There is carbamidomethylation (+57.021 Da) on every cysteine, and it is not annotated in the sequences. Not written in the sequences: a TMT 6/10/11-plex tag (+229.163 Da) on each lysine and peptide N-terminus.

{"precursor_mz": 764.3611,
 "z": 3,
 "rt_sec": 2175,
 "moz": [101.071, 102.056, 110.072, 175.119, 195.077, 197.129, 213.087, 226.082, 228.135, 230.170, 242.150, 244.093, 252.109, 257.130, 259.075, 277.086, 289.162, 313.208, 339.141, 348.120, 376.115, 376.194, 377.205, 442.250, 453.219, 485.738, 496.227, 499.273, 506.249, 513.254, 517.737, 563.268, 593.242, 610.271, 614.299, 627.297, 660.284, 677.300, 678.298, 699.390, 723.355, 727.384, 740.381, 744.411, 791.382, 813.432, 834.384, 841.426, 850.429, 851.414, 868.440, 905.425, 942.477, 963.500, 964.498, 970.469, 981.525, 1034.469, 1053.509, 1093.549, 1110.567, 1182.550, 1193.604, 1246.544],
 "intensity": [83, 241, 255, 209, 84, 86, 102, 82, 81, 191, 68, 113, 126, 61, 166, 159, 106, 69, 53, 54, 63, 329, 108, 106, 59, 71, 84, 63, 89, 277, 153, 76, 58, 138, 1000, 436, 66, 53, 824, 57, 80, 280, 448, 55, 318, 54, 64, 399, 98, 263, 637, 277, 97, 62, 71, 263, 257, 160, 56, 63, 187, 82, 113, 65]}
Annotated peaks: 101.071 [immonium Q] | 102.056 [immonium E] | 110.072 [immonium H] | 175.119 [y1+] | 226.082 [internal-NE-H2O] | 228.135 [internal-LN] | 230.170 [cleaved tag] | 242.150 [internal-IQ] | 244.093 [internal-NE] | 252.109 [internal-NH] | 257.130 [y4++] | 259.075 [internal-EM[Oxidation]-H2O] | 277.086 [internal-EM[Oxidation]] | 289.162 [y2+] | 339.141 [internal-NHS] | 376.194 [y3+] | 377.205 [b1+] | 442.250 [b2-CH4SO+] | 496.227 [y4-NH3+] | 499.273 [b3-CH4SO+] | 506.249 [b2+] | 513.254 [y4+] | 563.268 [b3+] | 610.271 [y5-NH3+] | 614.299 [b4-CH4SO+] | 627.297 [y5+] | 660.284 [b4-H2O+] | 678.298 [b4+] | 723.355 [y6-NH3+] | 727.384 [b5-CH4SO+] | 740.381 [y6+] | 791.382 [b5+] | 841.426 [b6-CH4SO+] | 850.429 [y7-H2O+] | 851.414 [y7-NH3+] | 868.440 [y7+] | 905.425 [b6+] | 964.498 [y8-NH3+] | 970.469 [b7-CH4SO+] | 981.525 [y8+] | 1034.469 [b7+] | 1093.549 [y9-NH3+] | 1110.567 [y9+] | 1193.604 [y10-CH4SO+] | 1246.544 [b9-CH4SO+]
Hits:
1) M[Oxidation]EGDLNEM[Oxidation]EIQLNHSNR (confidence 99%)
Modified residues: oxidation on M1 and oxidation on M8 | Matched intensity: 87% | Neutral mass: 2290.061 Da

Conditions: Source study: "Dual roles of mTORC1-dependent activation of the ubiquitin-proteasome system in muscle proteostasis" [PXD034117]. The analysed material came from Mus musculus. Experimental condition: material: skeletal muscle. The protease here was trypsin. Which instrument? Q Exactive HF.